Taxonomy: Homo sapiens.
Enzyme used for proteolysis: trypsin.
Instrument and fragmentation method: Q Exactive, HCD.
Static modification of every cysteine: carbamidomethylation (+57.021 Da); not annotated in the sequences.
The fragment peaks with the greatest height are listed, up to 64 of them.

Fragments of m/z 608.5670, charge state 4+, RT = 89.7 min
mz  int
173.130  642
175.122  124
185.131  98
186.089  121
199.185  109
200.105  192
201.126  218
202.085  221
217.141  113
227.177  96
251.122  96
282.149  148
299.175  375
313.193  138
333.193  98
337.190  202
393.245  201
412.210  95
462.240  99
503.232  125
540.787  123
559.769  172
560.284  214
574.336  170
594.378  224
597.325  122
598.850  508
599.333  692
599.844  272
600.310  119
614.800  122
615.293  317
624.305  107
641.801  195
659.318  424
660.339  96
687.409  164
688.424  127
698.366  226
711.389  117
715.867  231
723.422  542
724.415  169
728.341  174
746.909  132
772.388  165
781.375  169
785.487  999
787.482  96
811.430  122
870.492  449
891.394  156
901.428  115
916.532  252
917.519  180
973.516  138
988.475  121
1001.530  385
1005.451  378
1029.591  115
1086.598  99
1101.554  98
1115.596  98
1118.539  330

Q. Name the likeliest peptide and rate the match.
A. LRPNLEFMLAQLNYEHETGR
Est. probability: 0.99

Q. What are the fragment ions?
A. y1 175.122; y3 333.193; y4 462.240; y6 728.341; y7 891.394; y8 1005.451; y8++ 503.232; y9 1118.539; y9++ 559.769; y11++ 659.318; y12++ 715.867; y13++ 781.375; b5 594.378; b6 723.422; b7 870.492; b8 1001.530; y10-H2O++ 614.800; y10-NH3++ 615.293; y13-H2O++ 772.388; internal-LAQ 313.193